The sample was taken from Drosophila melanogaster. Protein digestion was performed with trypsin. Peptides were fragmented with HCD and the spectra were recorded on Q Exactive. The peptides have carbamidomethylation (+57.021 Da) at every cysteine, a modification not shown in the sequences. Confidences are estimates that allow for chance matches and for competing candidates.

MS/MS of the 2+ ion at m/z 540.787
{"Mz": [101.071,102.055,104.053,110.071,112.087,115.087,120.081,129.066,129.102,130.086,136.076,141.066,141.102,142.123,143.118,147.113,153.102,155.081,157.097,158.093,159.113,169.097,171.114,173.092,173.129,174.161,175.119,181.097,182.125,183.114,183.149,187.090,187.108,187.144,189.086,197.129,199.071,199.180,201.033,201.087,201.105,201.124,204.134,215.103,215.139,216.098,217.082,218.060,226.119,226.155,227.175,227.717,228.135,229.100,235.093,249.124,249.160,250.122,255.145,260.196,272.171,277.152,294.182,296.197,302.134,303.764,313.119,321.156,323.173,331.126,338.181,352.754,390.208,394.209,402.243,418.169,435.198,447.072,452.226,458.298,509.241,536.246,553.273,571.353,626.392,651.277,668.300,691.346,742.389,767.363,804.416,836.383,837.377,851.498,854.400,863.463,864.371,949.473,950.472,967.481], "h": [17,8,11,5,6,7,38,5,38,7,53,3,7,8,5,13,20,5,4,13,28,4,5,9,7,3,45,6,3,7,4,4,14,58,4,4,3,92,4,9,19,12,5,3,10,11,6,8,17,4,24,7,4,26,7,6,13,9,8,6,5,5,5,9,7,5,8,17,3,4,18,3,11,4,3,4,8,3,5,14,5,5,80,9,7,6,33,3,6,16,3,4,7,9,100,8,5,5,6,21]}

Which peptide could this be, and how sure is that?
* ILSVDTNYR (prob. 99%)

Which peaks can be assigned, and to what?
854.400 [y7] | 199.180 [a2] | 553.273 [y4] | 136.076 [immonium Y] | 175.119 [y1] | 668.300 [y5] | 159.113 [int(SV-CO)] | 227.175 [b2] | 967.481 [y8] | 338.181 [y2] | 321.156 [y2-NH3] | 767.363 [y6] | 187.108 [int(SV)] | 158.093 [y1-NH3] | 201.124 [int(LS)] | 216.098 [int(TN)] | 296.197 [b3-H2O] | 435.198 [y3-NH3] | 183.114 [int(LS-H2O)] | 173.129 [int(LS-CO)] | 837.377 [y7-NH3] | 302.134 [int(SVD)] | 112.087 [immonium R-NH3] | 217.082 [int(DT)] | 651.277 [y5-NH3] | 536.246 [y4-NH3] | 949.473 [y8-H2O] | 452.226 [y3] | 836.383 [y7-H2O] | 331.126 [int(DTN)] | 169.097 [int(SV-H2O)] | 189.086 [int(DT-CO)] | 215.103 [int(VD)] | 199.071 [int(DT-H2O)]

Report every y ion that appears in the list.
y1, y2, y3, y4, y5, y6, y7 and y8.